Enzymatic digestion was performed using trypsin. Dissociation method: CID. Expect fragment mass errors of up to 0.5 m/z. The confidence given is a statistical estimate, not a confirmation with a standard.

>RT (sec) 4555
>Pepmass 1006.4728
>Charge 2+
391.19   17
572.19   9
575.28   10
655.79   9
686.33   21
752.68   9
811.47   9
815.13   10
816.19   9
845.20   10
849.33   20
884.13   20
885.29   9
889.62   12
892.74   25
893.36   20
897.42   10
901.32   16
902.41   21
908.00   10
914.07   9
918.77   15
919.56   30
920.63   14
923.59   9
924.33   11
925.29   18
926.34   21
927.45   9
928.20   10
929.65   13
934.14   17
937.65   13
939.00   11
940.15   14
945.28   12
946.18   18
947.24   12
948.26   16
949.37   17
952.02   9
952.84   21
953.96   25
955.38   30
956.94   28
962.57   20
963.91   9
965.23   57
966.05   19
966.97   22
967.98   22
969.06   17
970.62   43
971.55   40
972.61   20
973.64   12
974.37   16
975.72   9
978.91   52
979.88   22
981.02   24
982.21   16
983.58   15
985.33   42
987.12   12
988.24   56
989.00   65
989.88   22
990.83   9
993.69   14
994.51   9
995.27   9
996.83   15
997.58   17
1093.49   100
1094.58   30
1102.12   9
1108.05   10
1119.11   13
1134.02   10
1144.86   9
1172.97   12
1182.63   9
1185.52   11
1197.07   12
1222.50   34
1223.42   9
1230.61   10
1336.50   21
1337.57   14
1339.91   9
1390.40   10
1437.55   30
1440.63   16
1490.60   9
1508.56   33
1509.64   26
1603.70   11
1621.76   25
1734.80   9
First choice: NLYIATNEPFYNYFDK [99%]
Modifications: none
Calculated mass: 2010.9363 Da
Precursor error: -2.6 ppm
Matched intensity: 30%
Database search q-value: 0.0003
Observed mass: 2010.931 Da
Assigned peaks: 391.19 -> b3, 572.19 -> y4, 575.28 -> b5, 686.33 -> y5, 811.47 -> y13²⁺, 849.33 -> y6, 901.32 -> b8-H2O, 902.41 -> b8-NH3, 919.56 -> b8, 920.63 -> b8 iso1, 949.37 -> y15²⁺, 997.58 -> prec-H2O²⁺, 1093.49 -> y8, 1094.58 -> y8 iso1, 1222.50 -> y9, 1223.42 -> y9 iso1, 1336.50 -> y10, 1337.57 -> y10 iso1, 1437.55 -> y11, 1440.63 -> b12, 1490.60 -> y12-H2O, 1508.56 -> y12, 1509.64 -> y12 iso1, 1603.70 -> b13, 1621.76 -> y13